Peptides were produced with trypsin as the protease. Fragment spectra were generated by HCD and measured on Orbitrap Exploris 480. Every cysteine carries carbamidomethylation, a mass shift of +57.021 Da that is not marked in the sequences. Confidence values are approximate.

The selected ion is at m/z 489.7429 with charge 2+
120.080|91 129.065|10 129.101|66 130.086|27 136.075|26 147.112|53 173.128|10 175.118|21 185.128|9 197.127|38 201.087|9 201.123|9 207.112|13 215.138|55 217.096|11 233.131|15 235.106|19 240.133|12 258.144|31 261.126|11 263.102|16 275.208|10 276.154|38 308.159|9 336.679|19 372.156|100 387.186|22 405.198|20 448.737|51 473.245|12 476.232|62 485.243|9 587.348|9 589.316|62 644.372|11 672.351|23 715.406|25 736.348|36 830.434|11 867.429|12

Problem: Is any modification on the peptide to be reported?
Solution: Yes, report oxidation on M3.

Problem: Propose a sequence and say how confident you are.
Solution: ELM[Oxidation]LAEEK (confident)

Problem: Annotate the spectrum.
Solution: 129.101 y1-H2O, 130.086 y1-NH3, 147.112 y1, 185.128 LA internal, 201.087 AE internal, 215.138 a2, 233.131 LM[Oxidation]-CO internal, 258.144 y2-H2O, 261.126 LM[Oxidation] internal, 276.154 y2, 372.156 b3-H2O, 387.186 y3-H2O, 405.198 y3, 476.232 y4, 485.243 b4-H2O, 589.316 y5, 672.351 y6-CH4SO, 736.348 y6

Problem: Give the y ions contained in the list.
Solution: y1, y2, y3, y4, y5 and y6.

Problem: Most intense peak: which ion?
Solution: m/z 372.156 = b3-H2O; the first 3 residues (ELM), charge 1+ after loss of water.